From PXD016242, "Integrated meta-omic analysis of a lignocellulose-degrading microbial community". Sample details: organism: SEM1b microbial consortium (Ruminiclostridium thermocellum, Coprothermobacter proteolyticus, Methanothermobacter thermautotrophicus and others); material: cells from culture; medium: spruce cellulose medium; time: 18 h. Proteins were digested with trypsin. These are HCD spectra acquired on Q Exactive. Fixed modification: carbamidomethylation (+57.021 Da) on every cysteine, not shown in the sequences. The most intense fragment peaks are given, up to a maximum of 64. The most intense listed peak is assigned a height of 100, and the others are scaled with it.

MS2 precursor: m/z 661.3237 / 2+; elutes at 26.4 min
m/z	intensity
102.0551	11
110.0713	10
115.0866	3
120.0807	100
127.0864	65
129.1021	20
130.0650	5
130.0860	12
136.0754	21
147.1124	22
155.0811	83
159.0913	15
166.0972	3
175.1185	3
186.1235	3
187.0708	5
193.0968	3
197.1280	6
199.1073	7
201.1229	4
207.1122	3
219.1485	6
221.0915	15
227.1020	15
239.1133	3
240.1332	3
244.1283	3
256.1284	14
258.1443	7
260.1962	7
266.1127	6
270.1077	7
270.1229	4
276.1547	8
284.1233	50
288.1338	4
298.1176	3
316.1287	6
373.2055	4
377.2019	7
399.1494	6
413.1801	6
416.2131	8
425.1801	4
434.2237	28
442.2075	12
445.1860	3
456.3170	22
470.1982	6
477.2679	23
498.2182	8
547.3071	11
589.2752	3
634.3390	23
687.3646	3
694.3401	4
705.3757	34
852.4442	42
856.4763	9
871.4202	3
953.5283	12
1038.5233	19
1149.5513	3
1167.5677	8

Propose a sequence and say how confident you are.
GPEWFASIGTEK, probability 0.99

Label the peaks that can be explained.
120.0807 [imm. F], 155.0811 [b2], 127.0864 [a2], 284.1233 [b3], 852.4442 [y8], 705.3757 [y7], 434.2237 [y4], 634.3390 [y6], 147.1124 [y1], 129.1021 [y1-18], 1038.5233 [y9], 159.0913 [imm. W], 227.1020 [PE internal], 256.1284 [a3], 442.2075 [a4], 130.0860 [y1-17], 102.0551 [imm. E], 547.3071 [y5], 1167.5677 [y10], 416.2131 [y4-18], 276.1547 [y2], 377.2019 [y3], 199.1073 [PE-28 internal], 258.1443 [y2-18], 470.1982 [b4], 413.1801 [PEW internal], 266.1127 [b3-18], 316.1287 [EW internal], 288.1338 [EW-28 internal], 201.1229 [SI internal], 687.3646 [y7-18], 1149.5513 [y10-18], 298.1176 [EW-18 internal]

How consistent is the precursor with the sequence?
Compared with the calculated m/z (661.3248), the error amounts to -1.6 ppm.

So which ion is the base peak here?
That's imm. F at m/z 120.0807, in other words the immonium ion of phenylalanine.

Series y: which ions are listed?
y1, y2, y3, y4, y5, y6, y7, y8, y9 and y10.